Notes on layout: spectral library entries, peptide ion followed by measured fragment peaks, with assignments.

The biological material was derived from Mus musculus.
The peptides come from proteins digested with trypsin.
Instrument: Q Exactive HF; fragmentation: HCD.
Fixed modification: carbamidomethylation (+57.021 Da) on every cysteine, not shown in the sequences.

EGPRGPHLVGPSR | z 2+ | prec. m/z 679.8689
1202.626   43 | 1166.609   21 (b12-H2O) | 1092.543   40 | 1020.432   19 | 1000.532   36 (b10) |
943.510   78 (b9) | 919.514   88 (y9) | 915.507   21 | 892.447   52 | 891.431   22 |
862.506   37 | 844.432   25 (b8) | 764.380   34 | 707.312   26 | 706.321   58 |
671.361   446 (prec-NH3++) | 670.863   387 (prec-H2O++) | 670.334   63 | 662.356   131 | 661.321   25 |
656.808   17 | 652.308   50 | 650.347   22 | 649.855   40 | 641.342   28 |
633.326   42 | 628.377   28 (y6) | 616.317   189 | 615.850   307 | 615.335   1000 |
606.836   35 (y12-NH3++) | 606.350   17 (y12-H2O++) | 588.288   68 | 578.322   22 (y11-NH3++) | 515.297   28 (y5) |
440.226   48 (b4) | 417.247   118 | 416.225   40 (y4) | 399.199   50 (y4-NH3) | 359.204   22 (y3) |
342.177   21 (y3-NH3) | 338.182   72 | 266.124   16 | 259.093   23 | 249.099   21 |
234.145   18 | 221.103   15 | 211.525   36 | 211.502   32 | 175.119   141 (y1) |
170.099   32 | 170.034   25 | 169.974   40 | 169.958   23 | 158.093   20 (y1-NH3) |
157.109   17 (y1-H2O) | 148.061   17 | 147.113   27 | 136.076   56 | 130.086   20 |
129.102   83 | 122.117   16 | 112.087   30 (imm R-NH3) | 110.072   28 (imm H)
Estimated probability: 99%